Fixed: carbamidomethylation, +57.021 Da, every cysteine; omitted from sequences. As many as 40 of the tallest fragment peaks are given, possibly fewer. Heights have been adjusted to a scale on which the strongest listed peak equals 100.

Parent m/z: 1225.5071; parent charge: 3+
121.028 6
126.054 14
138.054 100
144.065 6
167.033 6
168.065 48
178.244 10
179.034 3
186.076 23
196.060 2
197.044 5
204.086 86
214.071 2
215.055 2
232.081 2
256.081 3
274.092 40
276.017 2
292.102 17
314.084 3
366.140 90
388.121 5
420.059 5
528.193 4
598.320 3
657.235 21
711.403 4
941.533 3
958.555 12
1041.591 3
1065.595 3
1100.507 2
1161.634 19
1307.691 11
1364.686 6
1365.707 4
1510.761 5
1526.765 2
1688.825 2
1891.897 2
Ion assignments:
- 598.320: b6
- 711.403: b7
- 138.054: HexNAc fragment
- 144.065: HexNAc fragment
- 168.065: HexNAc-2H2O
- 186.076: HexNAc-H2O
- 204.086: HexNAc
- 274.092: NeuAc-H2O
- 292.102: NeuAc
- 366.140: HexHexNAc
- 528.193: Hex2HexNAc
- 657.235: HexHexNAcNeuAc
- 958.555: Y0
- 1161.634: Y1
- 1307.691: Y1+Fuc
- 1510.761: Y2+Fuc
- 1526.765: Y3
- 1688.825: Y4
Peptide call: TPLTAN[Glycan:HexNAc5Hex6Fuc1NeuAc2]ITK, probable, 90%
Formula: C146H244N18O89 | Theoretical neutral mass: 3673.5120 Da | Precursor mass error: -3.4 ppm | Share of listed intensity explained: 84% | Observed mass: 3673.499 Da | Residues whose order the peaks leave open: T1-N6, T8-K9

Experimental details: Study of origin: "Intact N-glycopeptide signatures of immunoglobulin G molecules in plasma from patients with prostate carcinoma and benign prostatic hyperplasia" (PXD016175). Species of origin: Homo sapiens. Sample details: material: blood plasma, purified IgG; clinical group: prostate carcinoma; extract: HILIC N-glycopeptide enrichment. The protease used was trypsin. Mass spectrometer Orbitrap Fusion Lumos, fragmentation HCD.